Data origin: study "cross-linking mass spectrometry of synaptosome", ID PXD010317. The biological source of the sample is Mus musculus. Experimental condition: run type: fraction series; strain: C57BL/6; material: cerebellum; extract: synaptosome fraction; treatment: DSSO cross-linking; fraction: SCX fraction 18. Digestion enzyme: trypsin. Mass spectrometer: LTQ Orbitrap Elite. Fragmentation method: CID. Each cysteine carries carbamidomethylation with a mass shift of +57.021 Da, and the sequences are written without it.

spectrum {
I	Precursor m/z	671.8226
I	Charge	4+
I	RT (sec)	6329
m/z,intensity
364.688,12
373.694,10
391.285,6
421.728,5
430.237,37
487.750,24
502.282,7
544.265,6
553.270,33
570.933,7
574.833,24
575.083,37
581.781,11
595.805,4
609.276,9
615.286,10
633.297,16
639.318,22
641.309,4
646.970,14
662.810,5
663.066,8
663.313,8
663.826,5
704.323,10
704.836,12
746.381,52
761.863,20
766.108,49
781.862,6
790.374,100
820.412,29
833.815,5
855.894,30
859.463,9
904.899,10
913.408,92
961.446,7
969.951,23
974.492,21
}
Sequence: RSQSSSLLDMGNMSASDLDVADRTK
Assignment confidence: probable
Molecular formula: C106H182N34O43S2
Precursor error: +2.7 ppm
Bonds covered: 9 of 24
Protein match: Exocyst complex component 1 (Exoc1, Q8R3S6)
Neutral mass: 2683.261 Da
Stretches of unproven order: R1-S6, A15-K25
Peak labels: 364.688 b7-H2O++, 373.694 b7++, 421.728 b8-NH3++, 430.237 b8++, 487.750 b9++, 544.265 b10-H2O++, 553.270 b10++, 570.933 y16+++, 581.781 b11++, 595.805 y11++, 609.276 y17+++, 615.286 b6-H2O+, 633.297 b6+, 639.318 y12++, 646.970 y18+++, 704.323 b13++, 704.836 y13++, 746.381 b7+, 761.863 y14++, 781.862 y15-NH3++, 790.374 y15++, 855.894 y16++, 859.463 b8+, 904.899 y17-NH3++, 913.408 y17++, 961.446 y18-NH3++, 969.951 y18++, 974.492 b9+